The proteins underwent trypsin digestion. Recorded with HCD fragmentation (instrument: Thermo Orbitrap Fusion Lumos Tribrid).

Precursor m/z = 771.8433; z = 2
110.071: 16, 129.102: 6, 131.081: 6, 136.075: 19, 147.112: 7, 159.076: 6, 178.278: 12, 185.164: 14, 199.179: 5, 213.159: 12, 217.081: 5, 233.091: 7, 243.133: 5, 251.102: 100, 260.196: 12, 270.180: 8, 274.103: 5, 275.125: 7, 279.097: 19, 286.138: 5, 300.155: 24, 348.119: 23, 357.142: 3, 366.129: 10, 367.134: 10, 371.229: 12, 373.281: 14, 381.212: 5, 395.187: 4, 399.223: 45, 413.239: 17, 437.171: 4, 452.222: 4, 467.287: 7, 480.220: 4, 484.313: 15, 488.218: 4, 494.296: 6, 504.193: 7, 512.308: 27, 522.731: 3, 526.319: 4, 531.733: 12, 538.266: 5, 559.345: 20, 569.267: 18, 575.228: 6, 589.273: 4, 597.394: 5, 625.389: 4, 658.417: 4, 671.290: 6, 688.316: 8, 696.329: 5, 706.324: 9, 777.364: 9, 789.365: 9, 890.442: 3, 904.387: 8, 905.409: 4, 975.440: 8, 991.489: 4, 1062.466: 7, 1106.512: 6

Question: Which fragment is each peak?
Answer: 110.07 imm(H), 131.08 int. SA-CO, 136.08 imm(Y), 159.08 int. SA, 217.08 int. DT, 251.10 a2, 274.10 int. SAD, 275.13 int. HH, 279.10 b2, 300.16 y3-H2O, 348.12 b3-H2O, 366.13 b3, 367.13 int. HND, 437.17 b4, 480.22 int. HNDI, 504.19 int. HHND, 569.27 y5, 589.27 y11^2, 688.32 y6-H2O, 706.32 y6, 777.36 y7, 890.44 y8, 991.49 y9, 1106.51 y10

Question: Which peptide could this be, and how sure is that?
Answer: DYSADTLAHHNDIA - confident, 99%

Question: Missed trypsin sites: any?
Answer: Missed cleavages: none.

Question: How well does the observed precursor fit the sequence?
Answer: Computed m/z 771.8446, giving -1.7 ppm error.

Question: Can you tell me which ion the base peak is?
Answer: The peak at m/z 251.102 belongs to a2, i.e. the first 2 residues (DY), charge 1+, minus CO.

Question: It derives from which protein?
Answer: Urokinase-type plasminogen activator (PLAU, P00749), residues 264 to 277.